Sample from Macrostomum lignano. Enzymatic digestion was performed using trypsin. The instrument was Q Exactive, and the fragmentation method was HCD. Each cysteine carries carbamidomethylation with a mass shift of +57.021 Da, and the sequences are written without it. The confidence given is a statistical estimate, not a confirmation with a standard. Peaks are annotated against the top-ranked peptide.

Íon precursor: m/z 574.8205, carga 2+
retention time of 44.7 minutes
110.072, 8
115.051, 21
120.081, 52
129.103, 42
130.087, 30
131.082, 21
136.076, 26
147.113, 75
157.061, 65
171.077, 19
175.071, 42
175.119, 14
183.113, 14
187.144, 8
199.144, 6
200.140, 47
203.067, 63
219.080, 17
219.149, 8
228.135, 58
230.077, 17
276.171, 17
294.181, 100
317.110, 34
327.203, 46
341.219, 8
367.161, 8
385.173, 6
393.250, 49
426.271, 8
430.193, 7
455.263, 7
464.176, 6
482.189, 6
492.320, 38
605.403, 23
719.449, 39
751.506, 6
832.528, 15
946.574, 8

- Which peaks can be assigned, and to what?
  120.081 -> Imm-F, 129.103 -> y1-H2O, 130.087 -> y1-NH3, 147.113 -> y1, 175.071 -> a2, 199.144 -> int VV, 200.140 -> int NL-CO, 203.067 -> b2, 228.135 -> int NL, 230.077 -> int DN, 276.171 -> y2-H2O, 294.181 -> y2, 317.110 -> b3, 327.203 -> int NIV, 341.219 -> int LNI, 393.250 -> y3, 426.271 -> int NIVV, 430.193 -> b4, 455.263 -> int NLNI, 492.320 -> y4, 605.403 -> y5, 719.449 -> y6, 832.528 -> y7, 946.574 -> y8

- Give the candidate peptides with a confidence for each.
  SDNLNIVVFK, probability 0.99

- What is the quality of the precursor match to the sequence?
  Using the theoretical m/z of 574.8191, one obtains an error of +2.4 ppm.